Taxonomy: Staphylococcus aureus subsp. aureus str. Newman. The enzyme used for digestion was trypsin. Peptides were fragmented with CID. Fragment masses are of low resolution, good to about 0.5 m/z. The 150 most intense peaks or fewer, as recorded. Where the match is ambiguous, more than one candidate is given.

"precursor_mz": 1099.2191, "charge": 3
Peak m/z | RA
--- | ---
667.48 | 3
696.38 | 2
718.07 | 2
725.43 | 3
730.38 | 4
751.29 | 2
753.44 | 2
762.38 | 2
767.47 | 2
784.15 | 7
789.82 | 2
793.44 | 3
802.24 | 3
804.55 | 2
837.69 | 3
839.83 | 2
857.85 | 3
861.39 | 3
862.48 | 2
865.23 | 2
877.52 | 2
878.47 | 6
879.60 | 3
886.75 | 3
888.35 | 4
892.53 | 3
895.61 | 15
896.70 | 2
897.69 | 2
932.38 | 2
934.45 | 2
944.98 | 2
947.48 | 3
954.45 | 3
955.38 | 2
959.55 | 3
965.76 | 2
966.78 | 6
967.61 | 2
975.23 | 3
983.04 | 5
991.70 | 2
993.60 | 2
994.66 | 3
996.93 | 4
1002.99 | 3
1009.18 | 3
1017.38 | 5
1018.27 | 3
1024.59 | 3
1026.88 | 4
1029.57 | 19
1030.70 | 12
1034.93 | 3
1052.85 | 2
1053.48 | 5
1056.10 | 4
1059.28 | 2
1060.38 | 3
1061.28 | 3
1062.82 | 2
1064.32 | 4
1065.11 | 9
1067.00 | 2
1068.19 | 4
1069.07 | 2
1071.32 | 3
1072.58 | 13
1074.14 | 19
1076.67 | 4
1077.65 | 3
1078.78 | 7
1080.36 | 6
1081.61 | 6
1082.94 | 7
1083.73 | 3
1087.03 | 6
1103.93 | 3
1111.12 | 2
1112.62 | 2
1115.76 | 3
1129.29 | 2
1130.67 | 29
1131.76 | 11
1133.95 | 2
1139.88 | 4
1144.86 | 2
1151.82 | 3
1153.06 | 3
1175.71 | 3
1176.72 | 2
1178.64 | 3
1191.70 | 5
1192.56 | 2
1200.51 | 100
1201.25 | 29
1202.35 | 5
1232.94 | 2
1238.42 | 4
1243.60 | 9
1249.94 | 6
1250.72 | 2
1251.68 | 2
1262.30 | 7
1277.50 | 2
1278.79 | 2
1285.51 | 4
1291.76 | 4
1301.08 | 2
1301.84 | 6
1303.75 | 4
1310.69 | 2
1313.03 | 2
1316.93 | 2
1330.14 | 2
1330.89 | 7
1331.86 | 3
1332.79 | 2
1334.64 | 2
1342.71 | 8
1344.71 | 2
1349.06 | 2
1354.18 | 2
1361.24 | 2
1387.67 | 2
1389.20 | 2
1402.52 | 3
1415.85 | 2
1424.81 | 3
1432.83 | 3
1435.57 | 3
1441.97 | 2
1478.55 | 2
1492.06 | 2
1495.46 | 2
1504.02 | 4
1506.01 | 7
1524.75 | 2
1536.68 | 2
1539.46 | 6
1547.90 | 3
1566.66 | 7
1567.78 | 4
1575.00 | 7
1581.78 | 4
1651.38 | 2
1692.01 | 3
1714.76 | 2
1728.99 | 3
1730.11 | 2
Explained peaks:
y15 1566.66
b20++ 1065.11
y15 isotope 1567.78
Putative IDs:
* AIEINDHVALVSDGFFPMGDTVELAAQHGIK with an M+1 precursor	0.75
Observed mass: 3294.635 Da (M+1 peak)